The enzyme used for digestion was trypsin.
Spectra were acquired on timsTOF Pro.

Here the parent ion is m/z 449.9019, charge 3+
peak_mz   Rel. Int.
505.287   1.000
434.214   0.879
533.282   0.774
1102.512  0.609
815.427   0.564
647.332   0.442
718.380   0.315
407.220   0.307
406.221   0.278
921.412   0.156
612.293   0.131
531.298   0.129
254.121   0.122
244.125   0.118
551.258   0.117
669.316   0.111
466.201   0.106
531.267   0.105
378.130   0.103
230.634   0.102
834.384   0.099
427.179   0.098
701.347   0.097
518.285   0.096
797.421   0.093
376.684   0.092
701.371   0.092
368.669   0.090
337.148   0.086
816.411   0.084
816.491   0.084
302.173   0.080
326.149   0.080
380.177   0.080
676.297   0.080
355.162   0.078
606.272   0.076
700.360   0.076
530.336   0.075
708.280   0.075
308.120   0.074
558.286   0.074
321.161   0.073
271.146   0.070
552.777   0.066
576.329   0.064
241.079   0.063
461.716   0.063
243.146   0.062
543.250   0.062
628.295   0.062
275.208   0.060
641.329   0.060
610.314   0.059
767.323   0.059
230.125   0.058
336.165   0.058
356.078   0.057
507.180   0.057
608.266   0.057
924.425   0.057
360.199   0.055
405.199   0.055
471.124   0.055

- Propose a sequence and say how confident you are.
  GRGYVPAEENKK (highly likely)

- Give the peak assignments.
  254.12 b3-NH3, 271.15 b3, 275.21 y2, 406.22 a4, 427.18 internal PAEE, 434.21 b4, 505.29 a5, 518.29 y4, 533.28 b5, 647.33 y5, 669.32 internal PAEENK, 700.36 y6-H2O, 701.35 y6-NH3, 701.37 b7, 718.38 y6, 797.42 y7-H2O, 815.43 y7

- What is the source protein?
  DNA-directed RNA polymerase subunit alpha (rpoA, A0A1J7BX58), residues 149 to 160.